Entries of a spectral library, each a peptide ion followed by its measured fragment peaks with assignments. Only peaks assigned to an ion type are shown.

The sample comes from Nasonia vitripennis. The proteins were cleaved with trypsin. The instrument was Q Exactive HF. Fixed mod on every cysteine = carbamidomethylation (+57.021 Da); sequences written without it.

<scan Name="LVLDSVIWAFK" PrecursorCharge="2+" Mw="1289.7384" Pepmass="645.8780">
<mzs>120.081 129.102 130.086 147.113 159.091 169.097 185.165 187.106 201.124 213.160 229.117 294.181 298.141 302.133 316.150 328.185 365.219 371.205 415.217 528.307 551.298 664.386 763.447 850.481 965.511 1078.592 1177.662</mzs>
<intensities>29 17 6 10 2 1 100 2 9 45 5 9 1 2 2 1 9 1 6 4 22 8 2 16 25 37 1</intensities>
<ion>"imm. F" "y1-H2O" "y1-NH3" "y1" "imm. W" "internal SV-H2O" "a2" "internal SV" "internal LD-CO" "b2" "internal LD" "y2" "internal LDS-H2O" "internal DSV" "internal LDS" "internal VLD" "y3" "internal IWA" "internal VLDS" "b5" "y4" "y5" "y6" "y7" "y8" "y9" "y10"</ion>
</scan>
Certainty: 99%